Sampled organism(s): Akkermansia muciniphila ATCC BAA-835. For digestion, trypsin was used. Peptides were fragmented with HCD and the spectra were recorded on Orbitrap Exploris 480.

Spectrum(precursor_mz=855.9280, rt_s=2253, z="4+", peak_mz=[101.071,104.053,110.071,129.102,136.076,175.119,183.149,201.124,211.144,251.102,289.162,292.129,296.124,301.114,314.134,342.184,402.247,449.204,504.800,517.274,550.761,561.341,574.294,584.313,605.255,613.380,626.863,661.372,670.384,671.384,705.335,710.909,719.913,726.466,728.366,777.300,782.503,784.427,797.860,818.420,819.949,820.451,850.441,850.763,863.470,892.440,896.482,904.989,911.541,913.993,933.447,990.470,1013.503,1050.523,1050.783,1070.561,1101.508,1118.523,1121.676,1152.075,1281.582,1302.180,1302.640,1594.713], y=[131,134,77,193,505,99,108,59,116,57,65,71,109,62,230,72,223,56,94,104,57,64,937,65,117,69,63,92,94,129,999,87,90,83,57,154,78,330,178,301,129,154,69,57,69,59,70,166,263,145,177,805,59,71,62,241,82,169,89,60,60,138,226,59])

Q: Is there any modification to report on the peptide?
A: No, there is none to report.

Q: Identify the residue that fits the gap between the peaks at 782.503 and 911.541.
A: The residue mass of glutamate (E) is 129.043, which matches the gap of 129.038.

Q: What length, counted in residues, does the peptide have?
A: The peptide is 31 residues long.

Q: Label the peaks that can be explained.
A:
175.119 → y1 +R
289.162 → y2 +N
402.247 → y3 +L
517.274 → y4 +D
574.294 → y5 +G
705.335 → y6 +M
818.420 → y7 +I
933.447 → y8 +D
990.470 → y9 +G
1118.523 → y10 +Q
1281.582 → y11 +Y
1594.713 → y14 +PTD
797.860 → y14^2
782.503 → b7
911.541 → b8 +E
504.800 → b9^2 +P
1121.676 → b10 +I
561.341 → b10^2
626.863 → b11^2 +M
670.384 → b12^2 +S
719.913 → b13^2 +V
784.427 → b14^2 +E
819.949 → b15^2 +A
863.470 → b16^2 +S
913.993 → b17^2 +T
1070.561 → b20^2 +PTD
1101.508 → y10-17
550.761 → y10-18^2
661.372 → b12-18^2
710.909 → b13-18^2
904.989 → b17-18^2
183.149 → PI-28 internal
211.144 → PI internal
292.129 → YQ internal
296.124 → PTD-18 internal
301.114 → QGD internal
314.134 → PTD internal
342.184 → PIM internal
584.313 → PIMLE internal
605.255 → PTDYQ internal
101.071 → immonium Q
104.053 → immonium M
136.076 → immonium Y
820.451 → b15^2 13C

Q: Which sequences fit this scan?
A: KAKPIMLEPIMSVEASTPTDYQGDIMGDLNR - almost certain

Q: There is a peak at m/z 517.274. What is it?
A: mz=517.274; ion=y4; description=the last 4 residues (DLNR), charge 1+

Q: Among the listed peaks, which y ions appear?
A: y1, y2, y3, y4, y5, y6, y7, y8, y9, y10, y11 and y14.

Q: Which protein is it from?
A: Elongation factor G (fusA, B2UMU2), residues 618 to 648.